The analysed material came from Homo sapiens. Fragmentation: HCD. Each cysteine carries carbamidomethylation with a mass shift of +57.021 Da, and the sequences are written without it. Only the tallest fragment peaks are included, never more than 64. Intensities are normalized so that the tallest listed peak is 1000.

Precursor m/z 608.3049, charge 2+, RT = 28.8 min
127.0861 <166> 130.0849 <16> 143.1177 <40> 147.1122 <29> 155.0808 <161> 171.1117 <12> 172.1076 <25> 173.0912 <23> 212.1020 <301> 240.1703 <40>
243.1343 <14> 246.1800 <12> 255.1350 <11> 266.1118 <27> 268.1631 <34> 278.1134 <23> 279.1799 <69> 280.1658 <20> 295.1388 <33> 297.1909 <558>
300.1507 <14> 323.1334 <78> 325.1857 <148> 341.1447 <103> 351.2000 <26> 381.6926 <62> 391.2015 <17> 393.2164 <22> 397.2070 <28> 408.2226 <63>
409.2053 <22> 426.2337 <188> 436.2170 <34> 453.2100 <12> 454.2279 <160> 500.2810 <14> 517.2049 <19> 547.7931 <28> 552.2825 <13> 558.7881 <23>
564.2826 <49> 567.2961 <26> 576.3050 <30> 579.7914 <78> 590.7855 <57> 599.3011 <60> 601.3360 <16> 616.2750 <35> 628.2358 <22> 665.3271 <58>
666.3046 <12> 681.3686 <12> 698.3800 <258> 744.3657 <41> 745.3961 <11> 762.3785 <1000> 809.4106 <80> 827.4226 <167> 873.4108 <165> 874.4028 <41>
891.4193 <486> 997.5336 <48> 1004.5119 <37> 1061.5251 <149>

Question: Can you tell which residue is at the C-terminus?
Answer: K (lysine).

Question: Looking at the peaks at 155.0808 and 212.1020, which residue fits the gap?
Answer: They sit 57.0212 apart, and that matches glycine (G) (residue mass 57.0215).

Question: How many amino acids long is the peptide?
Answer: It contains 12 residues.

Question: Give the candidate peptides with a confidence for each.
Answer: GPGIEPTGNM[+15.9949]VK
Estimated probability: 99%

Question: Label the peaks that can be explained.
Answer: [(127.0861, "a2"), (130.0849, "y1-NH3"), (143.1177, "int. GI-CO"), (147.1122, "y1"), (155.0808, "b2"), (171.1117, "int. GI"), (212.1020, "b3"), (243.1343, "int. IE"), (246.1800, "y2"), (268.1631, "int. PGI"), (297.1909, "a4"), (325.1857, "b4"), (381.6926, "y7^2"), (393.2164, "y3"), (397.2070, "int. PGIE"), (426.2337, "a5"), (436.2170, "b5-H2O"), (454.2279, "b5"), (500.2810, "y5-CH4SO"), (517.2049, "int. PTGNM[+15.9949]"), (547.7931, "y11-CH4SO^2"), (564.2826, "y5"), (576.3050, "prec-CH4SO^2"), (579.7914, "y11^2"), (599.3011, "prec-H2O^2"), (616.2750, "int. PTGNM[+15.9949]V"), (665.3271, "y6"), (698.3800, "y7-CH4SO"), (744.3657, "y7-H2O"), (762.3785, "y7"), (827.4226, "y8-CH4SO"), (873.4108, "y8-H2O"), (891.4193, "y8"), (997.5336, "y10-CH4SO"), (1004.5119, "y9"), (1061.5251, "y10")]

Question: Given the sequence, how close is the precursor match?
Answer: The calculated m/z equals 608.3055; accordingly, the error equals -1.0 ppm.

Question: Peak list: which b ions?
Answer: b2, b3, b4 and b5.